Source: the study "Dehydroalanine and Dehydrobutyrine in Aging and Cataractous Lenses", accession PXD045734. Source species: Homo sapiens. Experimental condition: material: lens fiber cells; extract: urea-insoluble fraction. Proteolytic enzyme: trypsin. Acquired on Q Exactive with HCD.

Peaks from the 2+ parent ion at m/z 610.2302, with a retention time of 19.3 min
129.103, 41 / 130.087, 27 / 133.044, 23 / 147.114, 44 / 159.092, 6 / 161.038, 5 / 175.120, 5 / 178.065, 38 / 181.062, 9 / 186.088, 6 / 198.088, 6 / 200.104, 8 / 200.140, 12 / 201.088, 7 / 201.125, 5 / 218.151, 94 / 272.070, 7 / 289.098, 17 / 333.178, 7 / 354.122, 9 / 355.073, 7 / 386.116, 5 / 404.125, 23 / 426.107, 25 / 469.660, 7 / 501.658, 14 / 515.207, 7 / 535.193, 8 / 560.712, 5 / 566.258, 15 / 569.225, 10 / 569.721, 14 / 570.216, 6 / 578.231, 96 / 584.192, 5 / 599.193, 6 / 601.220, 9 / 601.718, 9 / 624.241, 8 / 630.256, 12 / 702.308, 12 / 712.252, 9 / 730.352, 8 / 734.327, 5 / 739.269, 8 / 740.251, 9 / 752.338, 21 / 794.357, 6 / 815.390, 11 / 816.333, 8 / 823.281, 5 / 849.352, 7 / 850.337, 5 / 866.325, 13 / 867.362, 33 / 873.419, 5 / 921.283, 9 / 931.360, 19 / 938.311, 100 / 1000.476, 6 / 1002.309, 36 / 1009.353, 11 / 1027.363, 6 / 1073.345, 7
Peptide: C(cam)QDWGAM(ox)DAK with a sodium ion in place of a proton (+21.982 Da) (unlocalised)
Assignment confidence: 0.80
Other candidates: C(cam)QDW(ox)GAMDAK with a sodium ion in place of a proton (+21.982 Da); the site is not settled, 0.10
The site of the modification is ambiguous.
Protein match: Gamma-crystallin C (CRYGC, P07315)
Location: 154-163
Assigned peaks (best match):
938.311 → b8-CH4SO
578.231 → precursor-CH4SO(2+)
218.151 → y2
147.114 → y1
129.103 → y1-H2O
1002.309 → b8
867.362 → y8-CH4SO
130.087 → y1-NH3
426.107 → b3
133.044 → a1
931.360 → y8
289.098 → b2
200.140 → y2-H2O
1009.353 → b9-CH4SO
740.251 → b6
601.718 → precursor-NH3(2+)
712.252 → a6
601.220 → precursor-H2O(2+)
730.352 → y7-CH4SO
272.070 → b2-NH3
333.178 → y3
1073.345 → b9
794.357 → y7
159.092 → imm(W)
201.125 → y2-NH3
823.281 → b7-CH4SO